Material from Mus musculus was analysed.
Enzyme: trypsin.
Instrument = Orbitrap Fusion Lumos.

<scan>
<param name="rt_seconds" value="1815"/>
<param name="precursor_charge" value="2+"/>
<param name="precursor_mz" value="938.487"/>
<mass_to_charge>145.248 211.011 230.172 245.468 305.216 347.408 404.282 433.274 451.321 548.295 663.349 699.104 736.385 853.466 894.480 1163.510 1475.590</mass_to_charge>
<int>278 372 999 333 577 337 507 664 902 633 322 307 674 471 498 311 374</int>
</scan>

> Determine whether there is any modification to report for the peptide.
Yes. The peptide carries the following: a TMTpro tag on the N-terminus and a TMTpro tag on K11.

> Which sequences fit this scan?
(tmtpro)-QDSTWTSAEDK(tmtpro)
How sure: 0.99

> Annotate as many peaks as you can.
- cleaved tag, 305.216
- b_1, 433.274
- y_1, 451.321
- b_2, 548.295
- b_4, 736.385
- y_5, 853.466

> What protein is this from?
Complement component receptor 1-like protein (Cr1l, Q64735), residues 130 to 140.

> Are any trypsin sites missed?
None present.

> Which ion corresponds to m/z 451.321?
The peak at m/z 451.321 is the ion y_1, which here means the last residue (K), charge 1+.

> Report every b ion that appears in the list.
b1, b2 and b4.